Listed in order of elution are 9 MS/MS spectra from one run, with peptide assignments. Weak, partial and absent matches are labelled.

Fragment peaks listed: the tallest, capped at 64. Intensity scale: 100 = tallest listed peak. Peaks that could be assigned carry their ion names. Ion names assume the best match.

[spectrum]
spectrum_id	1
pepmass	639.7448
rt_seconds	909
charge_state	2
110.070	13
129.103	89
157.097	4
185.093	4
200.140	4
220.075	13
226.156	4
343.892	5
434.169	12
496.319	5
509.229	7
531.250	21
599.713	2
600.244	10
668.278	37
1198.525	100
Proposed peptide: not identified

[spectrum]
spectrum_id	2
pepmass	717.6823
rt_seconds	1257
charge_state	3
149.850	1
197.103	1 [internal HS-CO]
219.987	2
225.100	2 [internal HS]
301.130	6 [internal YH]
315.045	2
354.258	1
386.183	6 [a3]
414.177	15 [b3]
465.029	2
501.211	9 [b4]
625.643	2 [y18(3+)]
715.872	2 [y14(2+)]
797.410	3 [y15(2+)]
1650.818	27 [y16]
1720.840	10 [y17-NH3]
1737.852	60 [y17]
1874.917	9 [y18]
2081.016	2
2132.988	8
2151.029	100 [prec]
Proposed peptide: [+42.0106]-AYHSGYGAHGSKHRARAAPD
Certainty: good
Modified residues: acetylation on the N-terminus | Theoretical neutral mass: 2150.0154 Da | Bonds covered: 5 of 19 | Residues the ladder does not order: A1-Y2, G7-D20

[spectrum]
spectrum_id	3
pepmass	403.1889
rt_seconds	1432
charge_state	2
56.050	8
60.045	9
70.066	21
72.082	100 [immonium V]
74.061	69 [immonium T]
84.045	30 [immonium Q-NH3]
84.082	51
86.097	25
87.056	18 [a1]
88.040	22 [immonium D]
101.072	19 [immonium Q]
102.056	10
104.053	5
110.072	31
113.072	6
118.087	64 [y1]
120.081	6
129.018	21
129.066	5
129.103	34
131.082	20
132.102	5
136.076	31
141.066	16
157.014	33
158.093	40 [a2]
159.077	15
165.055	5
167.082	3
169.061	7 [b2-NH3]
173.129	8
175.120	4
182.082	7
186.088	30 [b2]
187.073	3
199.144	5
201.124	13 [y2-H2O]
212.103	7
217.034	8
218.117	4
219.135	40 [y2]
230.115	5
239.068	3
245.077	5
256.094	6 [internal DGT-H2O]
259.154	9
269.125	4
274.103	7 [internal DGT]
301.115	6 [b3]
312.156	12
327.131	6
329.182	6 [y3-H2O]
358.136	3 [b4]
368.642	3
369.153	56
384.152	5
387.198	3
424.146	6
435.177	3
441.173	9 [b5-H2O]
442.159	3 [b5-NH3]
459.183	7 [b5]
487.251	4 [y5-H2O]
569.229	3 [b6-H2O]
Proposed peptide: NADGTQTV
Certainty: firm
Modified residues: none | Theoretical neutral mass: 804.3614 Da | Bonds covered: 6 of 7 | Residues the ladder does not order: N1-A2

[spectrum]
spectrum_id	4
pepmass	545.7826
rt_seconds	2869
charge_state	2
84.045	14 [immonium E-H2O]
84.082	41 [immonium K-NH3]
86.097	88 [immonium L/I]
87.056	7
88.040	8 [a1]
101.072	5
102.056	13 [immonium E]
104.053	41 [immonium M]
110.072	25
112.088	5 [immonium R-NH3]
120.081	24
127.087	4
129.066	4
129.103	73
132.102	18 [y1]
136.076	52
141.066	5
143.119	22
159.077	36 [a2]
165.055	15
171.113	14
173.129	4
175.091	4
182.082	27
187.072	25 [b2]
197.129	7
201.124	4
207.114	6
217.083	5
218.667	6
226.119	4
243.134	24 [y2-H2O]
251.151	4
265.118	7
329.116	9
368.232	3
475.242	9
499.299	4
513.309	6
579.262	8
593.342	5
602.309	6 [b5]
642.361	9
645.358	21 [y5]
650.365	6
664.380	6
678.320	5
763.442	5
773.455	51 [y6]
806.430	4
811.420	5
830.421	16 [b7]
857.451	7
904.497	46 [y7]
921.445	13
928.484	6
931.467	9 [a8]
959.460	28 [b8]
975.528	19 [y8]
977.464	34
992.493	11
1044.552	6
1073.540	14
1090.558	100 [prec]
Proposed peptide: DAMKRVEEI
Certainty: firm
Modified residues: none | Theoretical neutral mass: 1089.5488 Da | Bonds covered: 7 of 8 | Residues the ladder does not order: V6-E7
Looks chimeric with: VADKVHLM[+15.9949]Y, charge 2, m/z 546.28; its peaks: 171.113 -> b2 | 182.082 -> y1 | 329.116 -> y2 | 579.262 -> y4 | 650.365 -> b6 | 806.430 -> y6 | 992.493 -> y8

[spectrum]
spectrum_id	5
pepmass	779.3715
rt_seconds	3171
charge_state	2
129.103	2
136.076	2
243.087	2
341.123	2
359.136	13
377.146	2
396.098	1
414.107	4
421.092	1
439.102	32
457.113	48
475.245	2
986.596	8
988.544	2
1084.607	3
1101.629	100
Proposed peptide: unidentified

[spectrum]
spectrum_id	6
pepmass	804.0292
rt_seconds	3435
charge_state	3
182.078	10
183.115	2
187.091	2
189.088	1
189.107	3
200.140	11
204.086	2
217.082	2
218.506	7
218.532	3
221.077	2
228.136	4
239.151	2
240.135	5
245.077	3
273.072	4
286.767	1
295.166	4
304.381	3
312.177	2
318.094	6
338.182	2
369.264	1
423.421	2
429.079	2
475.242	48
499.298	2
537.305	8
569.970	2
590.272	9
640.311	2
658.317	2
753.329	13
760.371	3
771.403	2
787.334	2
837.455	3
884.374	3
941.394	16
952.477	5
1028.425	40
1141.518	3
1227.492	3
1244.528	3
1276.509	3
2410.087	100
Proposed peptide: no reliable match

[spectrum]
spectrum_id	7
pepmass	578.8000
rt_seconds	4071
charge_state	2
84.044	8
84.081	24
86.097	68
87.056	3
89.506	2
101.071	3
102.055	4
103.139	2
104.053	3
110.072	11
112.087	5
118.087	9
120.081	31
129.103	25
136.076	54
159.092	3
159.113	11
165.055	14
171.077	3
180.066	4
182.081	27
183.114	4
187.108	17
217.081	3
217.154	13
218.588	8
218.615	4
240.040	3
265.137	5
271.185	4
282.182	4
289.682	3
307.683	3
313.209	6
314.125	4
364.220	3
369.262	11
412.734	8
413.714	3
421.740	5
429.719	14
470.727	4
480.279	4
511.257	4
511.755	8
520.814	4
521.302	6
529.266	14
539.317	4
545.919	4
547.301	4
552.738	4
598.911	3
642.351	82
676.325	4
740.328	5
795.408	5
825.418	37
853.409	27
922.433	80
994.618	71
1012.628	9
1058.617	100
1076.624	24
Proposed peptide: no peptide assigned

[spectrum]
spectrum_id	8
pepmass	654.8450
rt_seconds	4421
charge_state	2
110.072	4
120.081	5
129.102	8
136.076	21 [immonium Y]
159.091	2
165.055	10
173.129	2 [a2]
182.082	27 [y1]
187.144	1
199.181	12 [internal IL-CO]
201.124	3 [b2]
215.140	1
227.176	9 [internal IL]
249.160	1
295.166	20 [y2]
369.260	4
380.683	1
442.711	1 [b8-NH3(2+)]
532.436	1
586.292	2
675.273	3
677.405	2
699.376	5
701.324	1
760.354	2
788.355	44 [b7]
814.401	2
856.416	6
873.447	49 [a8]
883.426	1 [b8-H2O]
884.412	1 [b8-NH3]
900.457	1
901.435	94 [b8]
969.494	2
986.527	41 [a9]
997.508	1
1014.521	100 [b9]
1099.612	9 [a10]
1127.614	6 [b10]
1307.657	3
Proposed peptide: LSDDRSNILIY
Certainty: good
Modified residues: none | Theoretical neutral mass: 1307.6721 Da | Bonds covered: 5 of 10 | Residues the ladder does not order: L1-S2, D3-N7

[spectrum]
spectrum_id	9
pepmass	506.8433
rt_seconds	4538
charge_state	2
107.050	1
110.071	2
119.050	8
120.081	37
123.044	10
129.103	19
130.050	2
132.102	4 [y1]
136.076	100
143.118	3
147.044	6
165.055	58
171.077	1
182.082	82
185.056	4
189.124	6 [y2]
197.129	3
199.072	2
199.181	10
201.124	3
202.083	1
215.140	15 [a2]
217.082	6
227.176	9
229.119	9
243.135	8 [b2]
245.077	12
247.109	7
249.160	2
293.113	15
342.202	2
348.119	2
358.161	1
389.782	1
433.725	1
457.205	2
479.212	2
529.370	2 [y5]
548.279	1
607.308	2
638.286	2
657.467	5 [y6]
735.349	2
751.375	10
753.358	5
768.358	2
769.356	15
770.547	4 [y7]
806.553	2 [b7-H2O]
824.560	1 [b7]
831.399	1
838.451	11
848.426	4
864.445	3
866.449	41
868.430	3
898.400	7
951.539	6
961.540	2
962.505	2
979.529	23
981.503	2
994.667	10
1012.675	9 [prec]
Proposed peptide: ELLKKLVGL
Certainty: fair

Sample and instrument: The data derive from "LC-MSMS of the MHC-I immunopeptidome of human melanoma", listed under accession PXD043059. Source organism: Homo sapiens. Conditions of this sample: extract: MHC class I immunoprecipitated peptides. The peptides went into the measurement without being digested by a protease. Which instrument? orbitrap.